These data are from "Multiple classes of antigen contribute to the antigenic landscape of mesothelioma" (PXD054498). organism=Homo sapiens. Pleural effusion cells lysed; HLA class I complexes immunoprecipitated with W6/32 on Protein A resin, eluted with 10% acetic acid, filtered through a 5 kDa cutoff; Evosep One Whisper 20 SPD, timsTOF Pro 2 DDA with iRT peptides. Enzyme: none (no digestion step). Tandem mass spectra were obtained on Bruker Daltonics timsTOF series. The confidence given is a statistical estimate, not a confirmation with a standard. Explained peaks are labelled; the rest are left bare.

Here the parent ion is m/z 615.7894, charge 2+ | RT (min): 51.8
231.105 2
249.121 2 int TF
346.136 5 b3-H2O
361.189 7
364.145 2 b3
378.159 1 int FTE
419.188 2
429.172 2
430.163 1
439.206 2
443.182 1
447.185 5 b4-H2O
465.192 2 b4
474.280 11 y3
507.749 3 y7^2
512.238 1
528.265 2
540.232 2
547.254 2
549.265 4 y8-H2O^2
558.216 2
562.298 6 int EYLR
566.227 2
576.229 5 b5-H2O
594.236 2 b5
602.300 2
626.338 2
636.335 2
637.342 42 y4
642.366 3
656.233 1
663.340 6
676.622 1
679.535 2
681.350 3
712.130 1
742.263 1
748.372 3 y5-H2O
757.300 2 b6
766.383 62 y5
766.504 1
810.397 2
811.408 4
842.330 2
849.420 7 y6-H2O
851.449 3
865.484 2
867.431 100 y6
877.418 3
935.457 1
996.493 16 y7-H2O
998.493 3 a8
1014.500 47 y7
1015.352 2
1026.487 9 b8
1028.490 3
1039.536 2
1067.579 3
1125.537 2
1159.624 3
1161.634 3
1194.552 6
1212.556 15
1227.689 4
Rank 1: DTFTEYLRW
Match confidence: 99%
Close rivals: none
PTMs: none
Error: -6.0 ppm
Cleavages seen: 6 of 8
Protein: PH domain leucine-rich repeat-containing protein phosphatase 1 (PHLPP1, O60346)
Observed mass: 1229.564 Da
Residues whose order the peaks leave open: D1-T2, L7-R8